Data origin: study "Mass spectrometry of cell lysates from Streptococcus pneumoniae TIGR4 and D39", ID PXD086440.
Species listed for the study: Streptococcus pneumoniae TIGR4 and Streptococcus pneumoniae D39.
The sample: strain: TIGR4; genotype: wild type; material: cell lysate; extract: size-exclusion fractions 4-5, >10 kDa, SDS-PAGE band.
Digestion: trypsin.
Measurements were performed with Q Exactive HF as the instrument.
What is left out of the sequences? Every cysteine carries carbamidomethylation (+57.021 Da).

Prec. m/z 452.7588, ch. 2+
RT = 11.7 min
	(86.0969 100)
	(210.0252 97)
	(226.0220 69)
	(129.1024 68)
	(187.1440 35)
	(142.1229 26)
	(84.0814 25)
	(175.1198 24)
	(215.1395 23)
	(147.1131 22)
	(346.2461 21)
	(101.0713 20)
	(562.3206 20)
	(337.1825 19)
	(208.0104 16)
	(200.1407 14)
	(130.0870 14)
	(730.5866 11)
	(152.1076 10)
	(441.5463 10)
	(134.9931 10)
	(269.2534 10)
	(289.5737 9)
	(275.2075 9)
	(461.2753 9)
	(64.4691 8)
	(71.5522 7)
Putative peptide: LTQTDAKK (0.99)
Monoisotopic mass: 903.5025 Da
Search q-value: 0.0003
Observed mass: 903.503 Da
Identified fragments: imm(K-NH3) (84.0814), imm(L/I) (86.0969), imm(Q) (101.0713), y1-H2O (129.1024), y1-NH3 (130.0870), y1 (147.1131), a2 (187.1440), b2 (215.1395), y2 (275.2075), y6-NH3 2+ (337.1825), y3 (346.2461), y4 (461.2753), y5 (562.3206)